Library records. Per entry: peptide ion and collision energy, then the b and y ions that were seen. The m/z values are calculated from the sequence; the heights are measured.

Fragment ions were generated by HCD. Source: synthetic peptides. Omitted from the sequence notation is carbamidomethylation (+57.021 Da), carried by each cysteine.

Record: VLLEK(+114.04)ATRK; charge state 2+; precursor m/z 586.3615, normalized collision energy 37
147.113 140 y1
213.160 460 b2
303.214 80 y2
359.222 60 y5^2
404.262 90 y3
423.743 70 y6^2
475.299 260 y4
480.285 290 y7^2
536.827 180 y8^2
717.437 460 y5
846.479 659 y6
959.563 999 y7
1072.647 170 y8

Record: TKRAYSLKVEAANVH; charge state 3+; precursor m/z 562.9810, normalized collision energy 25
156.077 999 y1
474.785 999 b8^2
511.262 400 y5
524.319 999 b9^2
588.840 200 b10^2
640.305 599 y6
716.899 200 b13^2
739.373 599 y7
766.433 999 b14^2
820.468 400 b7

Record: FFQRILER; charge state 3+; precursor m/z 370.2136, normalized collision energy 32
175.119 430 y1
295.144 10 b2
304.162 90 y2
343.719 50 y5^2
407.748 440 y6^2
417.246 160 y3
481.283 999 y7^2
530.330 200 y4
579.304 10 b4
805.472 50 b6